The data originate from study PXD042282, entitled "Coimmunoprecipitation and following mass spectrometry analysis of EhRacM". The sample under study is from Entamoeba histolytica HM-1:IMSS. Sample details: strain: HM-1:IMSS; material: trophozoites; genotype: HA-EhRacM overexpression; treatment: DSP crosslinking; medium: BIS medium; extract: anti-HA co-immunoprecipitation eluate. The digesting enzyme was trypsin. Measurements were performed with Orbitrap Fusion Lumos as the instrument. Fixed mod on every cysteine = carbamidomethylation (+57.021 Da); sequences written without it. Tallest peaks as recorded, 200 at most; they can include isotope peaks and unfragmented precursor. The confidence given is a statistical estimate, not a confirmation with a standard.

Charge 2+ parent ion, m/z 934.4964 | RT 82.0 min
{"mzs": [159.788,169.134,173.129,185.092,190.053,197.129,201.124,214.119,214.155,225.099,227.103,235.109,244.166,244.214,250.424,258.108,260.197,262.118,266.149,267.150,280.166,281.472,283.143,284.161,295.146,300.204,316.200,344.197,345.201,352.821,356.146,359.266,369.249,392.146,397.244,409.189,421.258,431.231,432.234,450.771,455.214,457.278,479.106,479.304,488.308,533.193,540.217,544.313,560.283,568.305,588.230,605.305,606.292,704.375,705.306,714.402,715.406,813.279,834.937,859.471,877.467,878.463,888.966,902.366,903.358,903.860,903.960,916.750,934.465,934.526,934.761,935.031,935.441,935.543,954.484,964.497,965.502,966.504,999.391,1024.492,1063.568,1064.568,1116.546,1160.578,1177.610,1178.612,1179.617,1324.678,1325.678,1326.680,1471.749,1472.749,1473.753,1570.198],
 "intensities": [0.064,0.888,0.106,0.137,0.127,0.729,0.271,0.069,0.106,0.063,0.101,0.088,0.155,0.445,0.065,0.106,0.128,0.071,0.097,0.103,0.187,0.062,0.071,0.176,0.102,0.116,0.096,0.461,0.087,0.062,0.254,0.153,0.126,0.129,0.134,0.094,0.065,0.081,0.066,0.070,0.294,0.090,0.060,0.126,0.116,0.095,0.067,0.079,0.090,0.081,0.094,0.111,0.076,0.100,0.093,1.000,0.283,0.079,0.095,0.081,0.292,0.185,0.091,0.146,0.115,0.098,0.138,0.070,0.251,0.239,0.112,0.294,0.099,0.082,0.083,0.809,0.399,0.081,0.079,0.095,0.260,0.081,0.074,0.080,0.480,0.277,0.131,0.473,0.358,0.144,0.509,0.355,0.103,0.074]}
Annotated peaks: 260.20 -> y2; 359.27 -> y3; 488.31 -> y4; 714.40 -> y6; 877.47 -> y7; 964.50 -> y8; 1063.57 -> y9; 1177.61 -> y10; 1324.68 -> y11; 1471.75 -> y12; 201.12 -> b2; 397.24 -> b4; 544.31 -> b5; 1160.58 -> y10-NH3; 280.17 -> b3-H2O; 173.13 -> a2; 369.25 -> a4; 266.15 -> internal SPV-H2O; 284.16 -> internal SPV; 344.20 -> internal PVF; 356.15 -> internal PEE; 409.19 -> internal FFN; 431.23 -> internal SPVF; 455.21 -> internal PEEV; 605.31 -> internal PVFFN; 704.38 -> internal PVFFNV; 345.20 -> internal PVF isotope; 715.41 -> y6 isotope; 878.46 -> y7 isotope; 965.50 -> y8 isotope; 966.50 -> y8 2nd isotope; 1064.57 -> y9 isotope; 1178.61 -> y10 isotope; 1179.62 -> y10 2nd isotope; 1325.68 -> y11 isotope; 1326.68 -> y11 2nd isotope; 1472.75 -> y12 isotope; 1473.75 -> y12 2nd isotope
Likeliest peptide: LSPVFFNVSYPEEVIK
Match probability: 0.99
Modified residues: none; Formula: C90H134N18O25; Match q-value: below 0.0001; Neutral mass: 1866.978 Da; Order not fixed by the main ion series: L1-S2, P3-V4, P11-E12, I15-K16